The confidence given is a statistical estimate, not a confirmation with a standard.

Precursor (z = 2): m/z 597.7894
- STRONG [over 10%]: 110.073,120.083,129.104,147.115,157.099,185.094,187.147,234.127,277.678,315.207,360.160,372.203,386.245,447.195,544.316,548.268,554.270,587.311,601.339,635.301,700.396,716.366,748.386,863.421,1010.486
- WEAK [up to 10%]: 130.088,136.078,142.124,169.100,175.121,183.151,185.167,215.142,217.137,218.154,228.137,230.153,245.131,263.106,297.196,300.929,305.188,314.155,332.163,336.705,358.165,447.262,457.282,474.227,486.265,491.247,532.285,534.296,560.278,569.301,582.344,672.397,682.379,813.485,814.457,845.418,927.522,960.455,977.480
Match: SPFDLSGGQMR (almost certain)
Modifications: none
Elemental formula: C50H79N15O17S
Calculated monoisotopic mass: 1193.5499 Da
Order not fixed by the main ion series: G8-M10
What each peak is: 120.083 = F immonium, 157.099 = a2+, 175.121 = y1+, 185.094 = b2+, 217.137 = internal-PF-CO, 245.131 = internal-PF, 263.106 = internal-FD, 314.155 = b3-H2O+, 332.163 = b3+, 360.160 = internal-PFD, 447.195 = b4+, 491.247 = y4+, 532.285 = a5+, 548.268 = y5+, 554.270 = y10++, 560.278 = b5+, 635.301 = y6+, 748.386 = y7+, 863.421 = y8+, 1010.486 = y9+
Another precursor seems to contribute: TRNPIIFAFHPSAQNC[+57.0215]SAASAK [z=4] - 147.115 = y1+, 218.154 = y2+, 305.188 = y3+, 372.203 = b3+, 447.262 = y5+, 534.296 = y6+, 582.344 = b5+

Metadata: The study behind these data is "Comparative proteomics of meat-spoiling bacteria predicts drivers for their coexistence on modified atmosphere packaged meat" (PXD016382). Experimental condition: material: bacterial cells; medium: meat simulation medium; time: exponential growth phase. Protein digestion was performed with trypsin. MS2 spectra: HCD, acquired on Q Exactive HF-X.